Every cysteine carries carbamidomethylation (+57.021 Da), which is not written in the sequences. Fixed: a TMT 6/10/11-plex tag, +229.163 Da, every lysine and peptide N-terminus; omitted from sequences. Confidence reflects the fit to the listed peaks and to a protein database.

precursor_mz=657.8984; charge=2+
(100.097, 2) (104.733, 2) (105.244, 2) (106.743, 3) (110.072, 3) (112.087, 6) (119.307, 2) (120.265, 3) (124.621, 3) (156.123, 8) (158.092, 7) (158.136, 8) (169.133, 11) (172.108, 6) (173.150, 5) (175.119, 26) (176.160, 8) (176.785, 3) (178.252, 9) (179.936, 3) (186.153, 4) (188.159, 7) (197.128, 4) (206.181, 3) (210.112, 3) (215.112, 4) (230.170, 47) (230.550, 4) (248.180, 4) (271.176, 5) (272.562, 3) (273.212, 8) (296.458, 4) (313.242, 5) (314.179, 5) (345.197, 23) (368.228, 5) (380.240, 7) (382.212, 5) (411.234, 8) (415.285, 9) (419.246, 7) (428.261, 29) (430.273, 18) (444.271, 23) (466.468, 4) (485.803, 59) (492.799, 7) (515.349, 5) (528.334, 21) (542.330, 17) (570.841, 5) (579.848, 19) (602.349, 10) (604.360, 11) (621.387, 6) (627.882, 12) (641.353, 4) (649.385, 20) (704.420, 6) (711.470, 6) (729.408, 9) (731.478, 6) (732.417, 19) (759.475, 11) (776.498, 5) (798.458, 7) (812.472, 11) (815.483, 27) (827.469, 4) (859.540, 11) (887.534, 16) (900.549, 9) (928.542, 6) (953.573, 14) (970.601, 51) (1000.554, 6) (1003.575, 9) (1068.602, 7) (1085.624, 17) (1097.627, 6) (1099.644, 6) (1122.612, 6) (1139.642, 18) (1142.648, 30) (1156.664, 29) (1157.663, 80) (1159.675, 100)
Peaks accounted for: 175.12: y1, 428.26: y4, 970.60: y7, 485.80: y7 2+, 345.20: b1, 759.48: b3, 887.53: b4, 444.27: b4 2+, 492.80: b5 2+, 542.33: b6 2+, 570.84: b7 2+, 158.09: y1-NH3, 215.11: y2-NH3, 314.18: y3-NH3, 411.23: y4-NH3, 953.57: y7-NH3, 731.48: a3, 859.54: a4, 649.39: parent-NH3 2+, 112.09: immonium R-NH3, 230.17: intact tag
Likeliest peptide: DGKQPVGR 0.90
Chemical formula: C51[13C]8H101N15[15N]2O16
Calculated mass: 1313.7821 Da
Error: +0.1 ppm
Bonds covered: 6 of 7
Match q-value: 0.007
Observed mass: 1313.782 Da
Stretches of unproven order: G2-K3

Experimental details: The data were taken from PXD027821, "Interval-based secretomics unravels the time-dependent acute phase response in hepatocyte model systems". This sample is of Homo sapiens origin. Experimental condition: material: secretome (cell culture supernatant). Protease for the digest: trypsin. The instrument in this experiment was Q Exactive.